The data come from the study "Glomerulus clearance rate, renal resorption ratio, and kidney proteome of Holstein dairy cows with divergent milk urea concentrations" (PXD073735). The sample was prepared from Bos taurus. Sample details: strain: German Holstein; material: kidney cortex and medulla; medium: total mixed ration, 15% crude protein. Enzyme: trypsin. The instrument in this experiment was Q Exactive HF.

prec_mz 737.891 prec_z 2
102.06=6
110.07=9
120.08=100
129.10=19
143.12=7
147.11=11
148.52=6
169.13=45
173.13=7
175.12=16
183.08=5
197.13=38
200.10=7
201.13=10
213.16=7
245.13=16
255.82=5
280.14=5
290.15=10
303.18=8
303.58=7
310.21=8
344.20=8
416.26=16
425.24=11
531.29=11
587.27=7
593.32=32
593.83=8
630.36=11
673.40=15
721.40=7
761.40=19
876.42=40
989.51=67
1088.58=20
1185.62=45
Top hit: AAFPVLDMVDLQR (0.99)
Mods: none; Explained intensity: 79%; Order not shown by the fragments: A1-F3
Peak labels: y1 175.12, y2 303.18, y3 416.26, y4 531.29, y5 630.36, y6 761.40, y7 876.42, y8 989.51, y9 1088.58, y10 1185.62, y10²⁺ 593.32, b3 290.15, PV-CO internal 169.13, PV internal 197.13, VL internal 213.16, FP internal 245.13, PVL internal 310.21, FPV internal 344.20, PVLD internal 425.24, imm. F 120.08